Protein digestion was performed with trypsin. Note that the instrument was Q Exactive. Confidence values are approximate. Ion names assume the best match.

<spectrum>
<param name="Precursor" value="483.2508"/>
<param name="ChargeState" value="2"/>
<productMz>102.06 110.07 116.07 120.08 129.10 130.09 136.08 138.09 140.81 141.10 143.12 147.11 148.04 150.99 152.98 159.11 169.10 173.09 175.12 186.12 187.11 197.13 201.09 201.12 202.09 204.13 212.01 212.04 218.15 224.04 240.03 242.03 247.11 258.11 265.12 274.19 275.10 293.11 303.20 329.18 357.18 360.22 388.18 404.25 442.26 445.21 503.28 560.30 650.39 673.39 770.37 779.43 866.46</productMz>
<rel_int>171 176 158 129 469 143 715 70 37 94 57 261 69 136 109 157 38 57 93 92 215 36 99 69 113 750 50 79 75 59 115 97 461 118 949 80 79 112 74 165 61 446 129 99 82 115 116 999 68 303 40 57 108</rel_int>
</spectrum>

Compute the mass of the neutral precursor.
Using (m/z − 1.00728) × 2, the mass is 964.487 Da.

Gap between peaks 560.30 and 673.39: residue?
The match is leucine or isoleucine (L/I): gap 113.09, residue mass 113.08.

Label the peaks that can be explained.
y1 +K at 147.11, y2 +G at 204.13, y3 +V at 303.20, y4 +G at 360.22, y5 +E(+14.02) at 503.28, y6 +G at 560.30, y7 +L at 673.39, b2 +EY at 293.11, y1-H2O at 129.10, y1-NH3 at 130.09, y2-H2O at 186.12, y2-NH3 at 187.11, b2-H2O at 275.10, b3-H2O at 388.18, b4-H2O at 445.21, a1 at 102.06, a2 at 265.12, int(GE(+14.02)-CO) at 173.09, int(GE(+14.02)) at 201.09, int(GE(+14.02)G) at 258.11, int(GE(+14.02)GV) at 357.18, imm. Y at 136.08

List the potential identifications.
EYLGE(+14.02)GVGK (prob. 90%)

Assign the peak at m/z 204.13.
m/z 204.13 corresponds to y2, i.e. the last 2 residues (GK), charge 1+.

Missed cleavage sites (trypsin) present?
No, none.